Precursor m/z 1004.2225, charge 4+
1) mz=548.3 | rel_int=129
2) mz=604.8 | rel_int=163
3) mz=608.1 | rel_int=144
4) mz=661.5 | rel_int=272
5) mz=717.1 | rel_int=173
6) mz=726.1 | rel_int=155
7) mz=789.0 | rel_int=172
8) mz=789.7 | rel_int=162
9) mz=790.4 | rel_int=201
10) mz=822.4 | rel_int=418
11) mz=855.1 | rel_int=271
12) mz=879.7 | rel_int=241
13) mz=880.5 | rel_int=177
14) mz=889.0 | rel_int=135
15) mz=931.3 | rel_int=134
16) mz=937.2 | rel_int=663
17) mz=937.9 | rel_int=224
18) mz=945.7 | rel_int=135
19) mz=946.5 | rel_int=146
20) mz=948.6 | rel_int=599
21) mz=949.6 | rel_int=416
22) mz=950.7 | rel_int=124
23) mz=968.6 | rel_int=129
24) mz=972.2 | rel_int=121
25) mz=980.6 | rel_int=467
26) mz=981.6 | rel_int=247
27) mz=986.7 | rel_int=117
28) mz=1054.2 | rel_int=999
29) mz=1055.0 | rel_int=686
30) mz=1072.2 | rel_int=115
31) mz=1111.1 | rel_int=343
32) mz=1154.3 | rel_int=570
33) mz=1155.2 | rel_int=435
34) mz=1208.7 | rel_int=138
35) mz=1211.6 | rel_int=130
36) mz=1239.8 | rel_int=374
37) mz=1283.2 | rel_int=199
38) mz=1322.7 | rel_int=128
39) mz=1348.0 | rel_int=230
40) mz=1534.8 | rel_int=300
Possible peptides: {"[TMTpro]-QDLEGTPYLESGISLFSDDPESDPSEDRAPESAR": "90%"}
Molecular formula: C164[13C]7H262N42[15N]2O67 | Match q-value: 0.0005 | Order not shown by the fragments: Q1-D2, G5-T6, P7-Y8, L9-E10, S11-I13, S14-L15, D19-D23, P24-R34
Interpreted peaks:
mz,ion
1054.2,y_19^2
937.2,y_17^2
948.6,b_6
1154.3,y_21^2
980.6,y_18^2
949.6,b_6 isotope
661.5,b_3
879.7,y_16^2
790.4,b_4
726.1,b_10^2
608.1,y_11^2
1208.7,b_8
548.3,b_2

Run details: The biological source of the sample is Homo sapiens. HEK293T lysate mixed with EGTA, CaCl2, MgCl2 or both, heated 42-62 °C, soluble fraction collected; reduced, alkylated, SP3 cleanup, LysC/trypsin digestion, TMTpro labelling, fractionation; Orbitrap Eclipse LC-MS/MS. Conditions of this sample: strain: HEK293T; material: cell lysate, soluble fraction after heating; treatment: thermal gradient 42-62 °C (PISA); fraction: 3. Protease for the digest: trypsin. MS/MS on Orbitrap Eclipse, fragmentation by CID. Low-resolution MS/MS; allow 0.5 m/z on fragment masses.